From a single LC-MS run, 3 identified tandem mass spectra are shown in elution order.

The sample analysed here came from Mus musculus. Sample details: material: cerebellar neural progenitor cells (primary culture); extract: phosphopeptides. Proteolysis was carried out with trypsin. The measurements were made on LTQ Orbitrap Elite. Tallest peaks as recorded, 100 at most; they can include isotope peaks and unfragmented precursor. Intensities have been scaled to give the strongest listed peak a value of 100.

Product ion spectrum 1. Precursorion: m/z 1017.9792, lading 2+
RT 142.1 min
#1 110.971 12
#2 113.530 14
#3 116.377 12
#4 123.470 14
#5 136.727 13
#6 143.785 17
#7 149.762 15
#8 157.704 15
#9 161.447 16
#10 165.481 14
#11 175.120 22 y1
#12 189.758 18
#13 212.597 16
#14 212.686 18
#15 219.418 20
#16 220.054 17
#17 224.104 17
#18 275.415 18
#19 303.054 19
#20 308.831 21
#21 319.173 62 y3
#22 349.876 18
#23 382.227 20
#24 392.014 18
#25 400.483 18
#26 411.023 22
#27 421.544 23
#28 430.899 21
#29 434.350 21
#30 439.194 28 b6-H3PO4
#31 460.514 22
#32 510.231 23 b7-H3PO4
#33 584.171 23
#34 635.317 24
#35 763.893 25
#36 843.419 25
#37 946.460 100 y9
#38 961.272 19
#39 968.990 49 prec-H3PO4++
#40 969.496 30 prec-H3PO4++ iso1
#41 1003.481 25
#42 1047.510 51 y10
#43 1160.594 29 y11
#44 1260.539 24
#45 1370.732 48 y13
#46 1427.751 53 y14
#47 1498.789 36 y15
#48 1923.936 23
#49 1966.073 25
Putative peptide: S[+79.9663]PSGGAAGPLLTPSQSLDGSR, probability 85%; or SPS[+79.9663]GGAAGPLLTPSQSLDGSR, probability 5%
Too few site-determining ions to place the modification firmly.
PTMs: phosphorylation on S1
Elemental formula: C81H136N25O34P
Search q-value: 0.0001
Organism: Mus musculus

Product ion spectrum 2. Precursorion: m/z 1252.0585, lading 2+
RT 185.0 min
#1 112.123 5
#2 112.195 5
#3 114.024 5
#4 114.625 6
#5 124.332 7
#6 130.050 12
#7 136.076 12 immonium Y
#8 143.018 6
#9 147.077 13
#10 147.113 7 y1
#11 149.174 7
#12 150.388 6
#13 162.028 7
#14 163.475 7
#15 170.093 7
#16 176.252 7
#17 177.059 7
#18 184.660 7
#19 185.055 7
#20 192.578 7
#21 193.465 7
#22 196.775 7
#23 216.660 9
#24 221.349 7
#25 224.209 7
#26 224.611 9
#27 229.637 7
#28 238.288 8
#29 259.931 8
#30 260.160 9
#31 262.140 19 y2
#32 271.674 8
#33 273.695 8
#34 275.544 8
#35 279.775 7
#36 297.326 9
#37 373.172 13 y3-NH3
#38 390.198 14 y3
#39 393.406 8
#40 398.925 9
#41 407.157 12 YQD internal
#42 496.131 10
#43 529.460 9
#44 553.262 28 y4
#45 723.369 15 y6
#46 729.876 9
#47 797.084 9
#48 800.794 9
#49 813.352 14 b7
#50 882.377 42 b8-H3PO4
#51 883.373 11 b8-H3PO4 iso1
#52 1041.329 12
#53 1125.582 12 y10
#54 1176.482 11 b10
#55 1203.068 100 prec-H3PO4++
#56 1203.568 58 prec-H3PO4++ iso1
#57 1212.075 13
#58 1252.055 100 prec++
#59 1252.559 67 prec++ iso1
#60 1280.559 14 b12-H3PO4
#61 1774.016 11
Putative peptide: [-17.0265]-QGFPDRES[+79.9663]PVSDLTSTGLYQDK, probability 90%
PTMs: cyclisation to pyroglutamate on the N-terminus and phosphorylation on S8
Elemental formula: C105H160N27O42P
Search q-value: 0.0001
Organism: Mus musculus

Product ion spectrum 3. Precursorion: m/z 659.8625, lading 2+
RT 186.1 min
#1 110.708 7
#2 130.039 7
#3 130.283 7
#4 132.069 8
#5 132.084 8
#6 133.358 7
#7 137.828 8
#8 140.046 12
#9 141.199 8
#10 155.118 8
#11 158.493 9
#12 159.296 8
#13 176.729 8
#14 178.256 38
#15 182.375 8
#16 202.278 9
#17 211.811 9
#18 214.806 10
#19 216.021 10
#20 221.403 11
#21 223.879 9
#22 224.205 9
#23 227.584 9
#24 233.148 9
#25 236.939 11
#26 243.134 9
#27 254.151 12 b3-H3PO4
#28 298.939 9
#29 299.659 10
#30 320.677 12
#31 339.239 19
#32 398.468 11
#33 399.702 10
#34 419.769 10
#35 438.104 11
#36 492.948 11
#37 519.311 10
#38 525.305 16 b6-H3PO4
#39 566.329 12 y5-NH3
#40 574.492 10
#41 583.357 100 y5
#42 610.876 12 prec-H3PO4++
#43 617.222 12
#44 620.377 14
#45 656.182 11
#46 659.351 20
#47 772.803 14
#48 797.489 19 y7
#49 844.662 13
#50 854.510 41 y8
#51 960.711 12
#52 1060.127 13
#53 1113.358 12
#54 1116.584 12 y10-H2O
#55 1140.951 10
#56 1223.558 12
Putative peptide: ALS[+79.9663]LGTIPPLTR, probability 90%
PTMs: phosphorylation on S3
Elemental formula: C56H100N15O19P
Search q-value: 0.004
Organism: Mus musculus